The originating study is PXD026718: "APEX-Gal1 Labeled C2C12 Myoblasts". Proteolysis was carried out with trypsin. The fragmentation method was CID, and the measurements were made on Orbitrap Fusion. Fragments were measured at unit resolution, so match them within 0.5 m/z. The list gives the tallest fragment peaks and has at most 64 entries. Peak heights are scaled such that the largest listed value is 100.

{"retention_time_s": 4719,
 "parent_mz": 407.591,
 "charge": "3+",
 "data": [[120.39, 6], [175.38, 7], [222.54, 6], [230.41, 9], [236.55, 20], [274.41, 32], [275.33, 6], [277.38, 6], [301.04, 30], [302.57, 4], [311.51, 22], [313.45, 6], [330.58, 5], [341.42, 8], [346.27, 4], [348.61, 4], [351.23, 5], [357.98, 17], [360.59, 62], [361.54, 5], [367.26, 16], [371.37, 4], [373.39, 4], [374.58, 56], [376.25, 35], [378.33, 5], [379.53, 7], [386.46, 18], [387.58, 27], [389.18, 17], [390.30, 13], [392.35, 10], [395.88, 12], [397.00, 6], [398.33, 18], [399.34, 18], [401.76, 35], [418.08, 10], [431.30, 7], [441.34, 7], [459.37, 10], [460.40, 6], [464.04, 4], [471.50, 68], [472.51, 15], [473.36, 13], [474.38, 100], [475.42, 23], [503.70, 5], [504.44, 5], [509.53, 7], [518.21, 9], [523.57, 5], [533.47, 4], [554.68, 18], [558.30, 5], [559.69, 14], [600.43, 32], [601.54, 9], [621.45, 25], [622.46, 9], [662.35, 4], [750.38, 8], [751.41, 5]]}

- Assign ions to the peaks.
  175.38 is y1 | 274.41 is y2 | 387.58 is y3 | 621.45 is y5 | 311.51 is y5++ | 750.38 is y6 | 554.68 is y7++ | 471.50 is b2 | 236.55 is b2++ | 600.43 is b3 | 301.04 is b3++ | 374.58 is b4++ | 418.08 is b5++ | 474.38 is y4 or b6++ | 401.76 is precursor-H2O+++ | 472.51 is b2 isotope | 601.54 is b3 isotope | 622.46 is y5 isotope | 751.41 is y6 isotope

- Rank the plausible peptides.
  LK(tmt)EFSIVR (high)

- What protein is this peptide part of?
  Leucine-rich repeat transmembrane protein FLRT2 (Flrt2, Q8BLU0), residues 232 to 239.